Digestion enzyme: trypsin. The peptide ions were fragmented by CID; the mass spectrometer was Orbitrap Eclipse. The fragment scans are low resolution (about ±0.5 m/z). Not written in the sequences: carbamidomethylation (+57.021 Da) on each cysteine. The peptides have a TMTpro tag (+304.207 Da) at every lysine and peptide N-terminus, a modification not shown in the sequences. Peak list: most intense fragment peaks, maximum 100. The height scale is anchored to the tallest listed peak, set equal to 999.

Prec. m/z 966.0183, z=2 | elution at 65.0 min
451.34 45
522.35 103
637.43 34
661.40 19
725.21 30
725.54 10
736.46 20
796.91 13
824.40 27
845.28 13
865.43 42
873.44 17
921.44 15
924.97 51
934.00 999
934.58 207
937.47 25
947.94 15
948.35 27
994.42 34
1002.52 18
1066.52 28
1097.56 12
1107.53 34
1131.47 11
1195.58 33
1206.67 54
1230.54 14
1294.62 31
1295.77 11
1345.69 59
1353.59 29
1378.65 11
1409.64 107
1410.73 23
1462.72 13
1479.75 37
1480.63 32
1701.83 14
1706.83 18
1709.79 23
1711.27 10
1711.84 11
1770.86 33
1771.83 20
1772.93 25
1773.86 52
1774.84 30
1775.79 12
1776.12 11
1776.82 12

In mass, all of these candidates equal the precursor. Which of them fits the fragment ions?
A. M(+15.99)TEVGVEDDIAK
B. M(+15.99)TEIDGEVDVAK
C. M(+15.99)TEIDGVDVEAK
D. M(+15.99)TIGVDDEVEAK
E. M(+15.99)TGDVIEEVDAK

M(+15.99)TGDVIEEVDAK (E). b and y ions matched to peaks: 10 for A, 8 for B, 8 for C, 8 for D and 18 for E.

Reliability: almost certain
Explained peaks:
451.34	y1
522.35	y2
637.43	y3
725.21	b4
736.46	y4
824.40	b5
865.43	y5
937.47	b6
994.42	y6
1066.52	b7
1107.53	y7
1195.58	b8
1206.67	y8
1294.62	b9
1295.77	b9 iso1
1409.64	b10
1410.73	b10 iso1
1479.75	y11